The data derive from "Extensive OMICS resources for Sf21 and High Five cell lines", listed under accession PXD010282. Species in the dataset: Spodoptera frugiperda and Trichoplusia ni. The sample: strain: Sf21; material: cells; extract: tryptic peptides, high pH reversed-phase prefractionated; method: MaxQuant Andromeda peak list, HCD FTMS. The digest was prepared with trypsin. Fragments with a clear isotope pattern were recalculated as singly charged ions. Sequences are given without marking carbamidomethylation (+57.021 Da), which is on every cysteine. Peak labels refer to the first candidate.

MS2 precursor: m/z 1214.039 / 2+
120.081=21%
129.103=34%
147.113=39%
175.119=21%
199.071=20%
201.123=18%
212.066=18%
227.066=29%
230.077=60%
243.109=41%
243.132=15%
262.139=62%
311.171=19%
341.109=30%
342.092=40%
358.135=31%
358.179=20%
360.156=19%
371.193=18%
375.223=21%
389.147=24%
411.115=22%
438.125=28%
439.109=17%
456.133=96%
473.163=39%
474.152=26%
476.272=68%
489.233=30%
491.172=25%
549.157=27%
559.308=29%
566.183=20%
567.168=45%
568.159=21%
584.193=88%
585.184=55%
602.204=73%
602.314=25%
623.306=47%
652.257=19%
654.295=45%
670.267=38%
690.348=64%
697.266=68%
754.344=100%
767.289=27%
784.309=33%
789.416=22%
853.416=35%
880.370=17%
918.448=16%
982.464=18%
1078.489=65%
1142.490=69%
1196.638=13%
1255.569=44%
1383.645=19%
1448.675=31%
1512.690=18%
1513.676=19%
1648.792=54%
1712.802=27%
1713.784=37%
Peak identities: 129.103: y1-H2O, 147.113: y1, 201.123: int(LS), 227.066: b2-H2O, 230.077: int(DN), 243.109: int(NQ), 243.132: int(LE), 262.139: y2, 342.092: b3-H2O, 358.135: int(DNQ), 371.193: int(LEQ), 375.223: y3, 389.147: int(CEV), 456.133: b4-H2O, 473.163: int(DDNQ), 474.152: b4, 476.272: y4, 559.308: y5-CH4SO, 584.193: b5-H2O, 585.184: b5-NH3, 602.204: b5, 623.306: y5, 690.348: y6-CH4SO, 754.344: y6, 784.309: b7-H2O, 789.416: y7-CH4SO, 853.416: y7, 982.464: y8, 1078.489: y9-CH4SO, 1142.490: y9, 1255.569: y10, 1383.645: y11, 1448.675: y12-CH4SO, 1512.690: y12, 1648.792: y14-CH4SO, 1712.802: y14
Hits:
- EDDNQLSLEQICEVMM(ox)TLDK, near certain, 98%
Modifications: oxidation on M16; Chemical formula: C98H163N25O40S3; Calculated monoisotopic mass: 2426.0651 Da; Explained intensity: 68%; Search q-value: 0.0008; Precursor neutral mass: 2426.063 Da; Residues the ladder does not order: E1-N4, S7-L8